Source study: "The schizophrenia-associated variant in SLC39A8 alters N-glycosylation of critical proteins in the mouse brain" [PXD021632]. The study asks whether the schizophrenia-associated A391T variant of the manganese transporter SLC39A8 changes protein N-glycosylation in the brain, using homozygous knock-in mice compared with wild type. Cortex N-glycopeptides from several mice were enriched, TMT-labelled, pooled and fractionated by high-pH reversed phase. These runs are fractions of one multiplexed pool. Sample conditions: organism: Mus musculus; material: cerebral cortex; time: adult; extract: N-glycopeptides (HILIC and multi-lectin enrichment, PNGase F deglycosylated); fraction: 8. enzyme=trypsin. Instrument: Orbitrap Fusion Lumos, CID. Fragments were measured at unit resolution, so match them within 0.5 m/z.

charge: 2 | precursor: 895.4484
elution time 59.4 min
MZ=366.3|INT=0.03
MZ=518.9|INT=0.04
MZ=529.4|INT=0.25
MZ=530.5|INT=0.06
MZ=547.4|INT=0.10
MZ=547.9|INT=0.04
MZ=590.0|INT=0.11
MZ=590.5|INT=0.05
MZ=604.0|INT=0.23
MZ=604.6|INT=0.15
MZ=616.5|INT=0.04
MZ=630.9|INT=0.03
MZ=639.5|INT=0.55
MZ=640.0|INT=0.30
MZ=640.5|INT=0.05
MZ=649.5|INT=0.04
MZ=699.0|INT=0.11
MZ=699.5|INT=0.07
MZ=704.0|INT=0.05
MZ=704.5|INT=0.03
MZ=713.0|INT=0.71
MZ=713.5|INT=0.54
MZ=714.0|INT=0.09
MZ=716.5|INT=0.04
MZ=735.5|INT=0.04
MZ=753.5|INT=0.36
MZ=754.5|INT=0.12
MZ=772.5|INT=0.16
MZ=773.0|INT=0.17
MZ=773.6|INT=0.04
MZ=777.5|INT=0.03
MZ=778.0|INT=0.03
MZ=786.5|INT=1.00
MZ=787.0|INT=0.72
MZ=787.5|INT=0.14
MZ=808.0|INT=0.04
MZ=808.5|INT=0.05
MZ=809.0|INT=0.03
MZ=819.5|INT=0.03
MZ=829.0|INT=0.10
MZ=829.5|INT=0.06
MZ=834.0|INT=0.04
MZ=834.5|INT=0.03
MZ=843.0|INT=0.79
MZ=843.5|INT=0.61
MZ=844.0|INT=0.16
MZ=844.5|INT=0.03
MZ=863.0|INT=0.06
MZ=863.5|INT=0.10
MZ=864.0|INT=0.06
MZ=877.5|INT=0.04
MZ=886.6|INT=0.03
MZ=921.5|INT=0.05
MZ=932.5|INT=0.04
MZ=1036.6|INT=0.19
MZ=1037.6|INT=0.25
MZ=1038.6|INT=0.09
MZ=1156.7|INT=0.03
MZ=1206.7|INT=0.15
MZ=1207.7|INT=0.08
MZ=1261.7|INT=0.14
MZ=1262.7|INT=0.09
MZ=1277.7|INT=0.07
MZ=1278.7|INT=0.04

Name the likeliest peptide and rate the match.
[+229.1629]-SPDSHPADGIAFFIS (0.99)

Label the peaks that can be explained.
366.3 y3, 754.5 y7, 1037.6 y10, 1261.7 y12, 529.4 b3, 616.5 b4, 753.5 b5, 921.5 b7, 1036.6 b8, 547.4 b9++, 1206.7 b10, 604.0 b10++, 1277.7 b11, 639.5 b11++, 713.0 b12++, 786.5 b13++, 843.0 b14++, 1156.7 y11-H2O, 735.5 b5-H2O, 886.6 parent-H2O++, 530.5 b3 13C, 1038.6 y10 13C, 1207.7 b10 13C, 1262.7 y12 13C, 1278.7 b11 13C